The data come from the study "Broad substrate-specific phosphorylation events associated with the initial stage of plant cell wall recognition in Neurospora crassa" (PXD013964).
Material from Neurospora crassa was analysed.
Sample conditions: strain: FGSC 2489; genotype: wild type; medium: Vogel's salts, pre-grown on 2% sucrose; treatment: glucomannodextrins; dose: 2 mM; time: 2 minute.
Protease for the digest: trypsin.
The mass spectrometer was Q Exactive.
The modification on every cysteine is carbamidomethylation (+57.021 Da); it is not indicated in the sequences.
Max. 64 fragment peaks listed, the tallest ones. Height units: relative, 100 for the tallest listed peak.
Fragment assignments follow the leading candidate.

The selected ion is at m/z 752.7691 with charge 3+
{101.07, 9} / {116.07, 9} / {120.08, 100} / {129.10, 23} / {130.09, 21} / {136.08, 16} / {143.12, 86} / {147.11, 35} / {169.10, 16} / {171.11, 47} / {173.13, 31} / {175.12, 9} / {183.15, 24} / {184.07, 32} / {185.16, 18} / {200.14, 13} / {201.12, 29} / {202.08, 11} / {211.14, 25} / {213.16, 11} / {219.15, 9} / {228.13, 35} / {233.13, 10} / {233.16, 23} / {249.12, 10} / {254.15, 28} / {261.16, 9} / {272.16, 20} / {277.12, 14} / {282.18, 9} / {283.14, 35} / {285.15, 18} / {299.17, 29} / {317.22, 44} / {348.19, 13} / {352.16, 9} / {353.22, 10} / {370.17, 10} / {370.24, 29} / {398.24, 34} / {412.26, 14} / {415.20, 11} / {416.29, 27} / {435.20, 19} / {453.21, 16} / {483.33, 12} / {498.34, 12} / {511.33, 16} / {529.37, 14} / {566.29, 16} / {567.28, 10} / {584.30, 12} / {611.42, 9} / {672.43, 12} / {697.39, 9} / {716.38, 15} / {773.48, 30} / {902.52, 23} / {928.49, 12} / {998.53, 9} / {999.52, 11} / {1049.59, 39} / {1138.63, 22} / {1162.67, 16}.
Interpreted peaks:
y1+	147.11
y3+	317.22
y4+	416.29
y5+	529.37
y6+	672.43
y7+	773.48
y8+	902.52
y9+	1049.59
y10+	1162.67
b2+	171.11
b3+	228.13
b4+	285.15
b5+	398.24
b6+	511.33
y1-H2O+	129.10
y1-NH3+	130.09
a2+	143.12
a3+	200.14
a5+	370.24
a6+	483.33
internal PA	169.10
internal IP-CO	183.15
internal NS-H2O	184.07
internal LV-CO	185.16
internal NS	202.08
internal IP	211.14
internal LV	213.16
internal IF-CO	233.16
internal FE-CO	249.12
internal IF	261.16
internal FE	277.12
internal IPA	282.18
internal PAN	283.14
internal PANS	370.17
internal PANSTL	584.30
immonium F	120.08
Shortlist:
- AVGGIIPANSTLIFETE(+14.02)LVGIK: 90%
Modifications: methylation on E17
Elemental formula: C104H174N24O31
Theoretical neutral mass: 2255.2777 Da
Backbone bonds with an ion: 14 of 21
Source protein: FK506-binding protein 1A (fkr-2, P20080)
Residues the ladder does not order: A1-V2, P7-L12, G20-I21